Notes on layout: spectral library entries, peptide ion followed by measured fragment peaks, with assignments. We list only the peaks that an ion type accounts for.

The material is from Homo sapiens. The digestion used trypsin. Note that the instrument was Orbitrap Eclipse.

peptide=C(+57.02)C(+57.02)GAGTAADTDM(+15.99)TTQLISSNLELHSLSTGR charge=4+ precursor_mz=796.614
321.07 9 (b(2))
449.13 14 (b(4))
589.19 9 (b(6)-H2O)
607.20 10 (b(6))
620.34 15 (y(6))
657.34 19 (y(12)(2+))
660.22 11 (b(7)-H2O)
678.23 16 (b(7))
700.86 65 (y(13)(2+))
731.26 9 (b(8)-H2O)
749.27 14 (b(8))
757.40 100 (y(7))
792.11 28 (parent-H2O(4+))
792.36 66 (parent-NH3(4+))
792.61 57 (parent-NH3(4+) isotope)
813.94 53 (y(15)(2+))
864.30 18 (b(9))
869.46 14 (y(16)-NH3(2+))
870.48 14 (y(8))
877.97 37 (y(16)(2+))
928.50 31 (y(17)(2+))
979.02 22 (y(18)(2+))
999.52 10 (y(9))
1052.54 11 (y(19)(2+))
1080.37 11 (b(11))
1110.05 12 (y(20)(2+))
1400.71 13 (y(13))
Confidence: confident, 99%